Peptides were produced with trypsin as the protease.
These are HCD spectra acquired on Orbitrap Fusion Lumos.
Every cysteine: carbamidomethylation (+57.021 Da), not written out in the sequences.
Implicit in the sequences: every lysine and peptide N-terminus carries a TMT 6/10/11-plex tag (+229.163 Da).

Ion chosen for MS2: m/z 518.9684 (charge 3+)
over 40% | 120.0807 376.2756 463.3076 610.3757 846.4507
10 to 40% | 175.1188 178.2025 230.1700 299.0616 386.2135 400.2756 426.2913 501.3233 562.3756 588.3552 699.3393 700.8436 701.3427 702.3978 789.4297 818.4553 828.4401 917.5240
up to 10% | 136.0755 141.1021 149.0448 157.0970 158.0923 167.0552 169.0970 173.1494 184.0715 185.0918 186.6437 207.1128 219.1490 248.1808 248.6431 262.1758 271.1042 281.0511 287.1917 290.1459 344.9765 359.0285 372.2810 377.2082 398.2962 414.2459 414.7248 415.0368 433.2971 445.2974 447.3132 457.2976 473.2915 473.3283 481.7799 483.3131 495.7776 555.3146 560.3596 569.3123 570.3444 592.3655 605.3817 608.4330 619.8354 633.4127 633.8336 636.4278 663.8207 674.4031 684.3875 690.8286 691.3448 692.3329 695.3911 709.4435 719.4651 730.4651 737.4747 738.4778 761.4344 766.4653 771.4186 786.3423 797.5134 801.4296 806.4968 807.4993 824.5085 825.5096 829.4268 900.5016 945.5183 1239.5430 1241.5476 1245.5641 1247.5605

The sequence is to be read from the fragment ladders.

Neutral precursor mass: 1553.883 Da, from m/z 518.9684 at charge 3+.

y series, reading in from the C-terminus, initial value water plus a proton (19.018):
y1 376.2756: +357.2578 = K(+229.16)
y2 463.3076: +87.0320 = S
y3 610.3757: +147.0681 = F
y4 709.4435: +99.0678 = V
y5 766.4653: +57.0218 = G
From the final y ion to the full peptide (MH+): 788.43 = an unread stretch

b series, reading in from the N-terminus, initial value a proton (1.007):
b1 287.1917: +286.1844 = G with the terminal +229.16
b2 400.2756: +113.0839 = L/I
b3 501.3233: +101.0477 = T
b4 588.3552: +87.0319 = S
b5 702.3978: +114.0426 = N
b6 789.4297: +87.0319 = S
b7 846.4507: +57.0210 = G
b8 945.5183: +99.0676 = V
From the last b ion to the whole peptide (MH+, less water): 591.36 = an unread stretch

Assigned peptide GITSNSGVFSK, theoretical mass 1553.882 Da. The ladders do not distinguish L from I.

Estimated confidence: 0.99
Fragment assignments: immonium F at 120.0807, GV internal at 157.0970, whole tag at 230.1700, b1+ at 287.1917, a2+ at 372.2810, y1+ at 376.2756, b2+ at 400.2756, y2-H2O+ at 445.2974, y2+ at 463.3076, a3+ at 473.3283, b3-H2O+ at 483.3131, b3+ at 501.3233, a4+ at 560.3596, y9-H2O++ at 569.3123, b4-H2O+ at 570.3444, b4+ at 588.3552, y3-H2O+ at 592.3655, y3+ at 610.3757, a5+ at 674.4031, b5-H2O+ at 684.3875, b5+ at 702.3978, y4+ at 709.4435, a6+ at 761.4344, y5+ at 766.4653, b6-H2O+ at 771.4186, b6+ at 789.4297, a7+ at 818.4553, b7-H2O+ at 828.4401, b7-NH3+ at 829.4268, b7+ at 846.4507, a8+ at 917.5240, b8+ at 945.5183